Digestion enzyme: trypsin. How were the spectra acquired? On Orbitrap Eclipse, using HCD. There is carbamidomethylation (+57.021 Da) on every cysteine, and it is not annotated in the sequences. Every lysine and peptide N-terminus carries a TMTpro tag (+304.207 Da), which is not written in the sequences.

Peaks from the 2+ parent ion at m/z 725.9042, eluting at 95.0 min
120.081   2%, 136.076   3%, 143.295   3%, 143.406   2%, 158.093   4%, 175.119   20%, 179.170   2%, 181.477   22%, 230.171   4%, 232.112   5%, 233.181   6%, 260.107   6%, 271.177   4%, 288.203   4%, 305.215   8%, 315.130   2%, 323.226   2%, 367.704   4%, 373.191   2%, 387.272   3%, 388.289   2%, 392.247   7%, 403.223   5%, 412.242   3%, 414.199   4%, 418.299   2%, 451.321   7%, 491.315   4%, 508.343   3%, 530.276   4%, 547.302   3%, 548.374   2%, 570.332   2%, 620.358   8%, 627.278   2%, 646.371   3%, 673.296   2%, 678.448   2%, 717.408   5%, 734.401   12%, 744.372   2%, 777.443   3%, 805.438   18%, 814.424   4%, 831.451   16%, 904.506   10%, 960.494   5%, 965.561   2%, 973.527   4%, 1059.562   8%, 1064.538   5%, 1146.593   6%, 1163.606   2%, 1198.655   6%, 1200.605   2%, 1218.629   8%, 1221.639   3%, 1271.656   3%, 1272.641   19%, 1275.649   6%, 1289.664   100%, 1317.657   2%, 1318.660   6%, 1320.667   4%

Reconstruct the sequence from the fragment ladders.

Precursor m/z 725.9042 at 2+ works out to 1449.794 Da neutral mass.

In the y series, reading runs from the C-terminus and begins at water plus a proton (19.018):
y1 175.119: +156.101 = R
y2 288.203: +113.084 = L/I
y3 387.272: +99.069 = V
y4 547.302: +160.030 = C(+57.02)
y5 646.371: +99.069 = V
y6 717.408: +71.037 = A
y7 831.451: +114.043 = N
y8 960.494: +129.043 = E
y9 1059.562: +99.068 = V
Spacing between the final y ion and MH+: 391.24 = S with the terminal +304.21

For the b series, read from the N-terminus and start from a proton (1.007):
b1 392.247: +391.240 = S with the terminal +304.21
b2 491.315: +99.068 = V
b3 620.358: +129.043 = E
b4 734.401: +114.043 = N
b5 805.438: +71.037 = A
b6 904.506: +99.068 = V
b7 1064.538: +160.032 = C(+57.02)
b8 1163.606: +99.068 = V
End of the b ladder to MH+ - H2O: 269.18 = a gap that could be L/I + R

The peptide comes out as SVENAVCVLR, calculated mass 1449.793 Da. The ladders do not distinguish L from I.

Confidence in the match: 0.99
Fragment annotation:
175.119 → y1
288.203 → y2
387.272 → y3
547.302 → y4
646.371 → y5
717.408 → y6
831.451 → y7
960.494 → y8
1059.562 → y9
392.247 → b1
491.315 → b2
620.358 → b3
734.401 → b4
805.438 → b5
904.506 → b6
1064.538 → b7
1163.606 → b8
158.093 → y1-NH3
271.177 → y2-NH3
814.424 → y7-NH3
777.443 → a5
315.130 → internal-ENA
373.191 → internal-CVL
414.199 → internal-VENA
305.215 → tag ion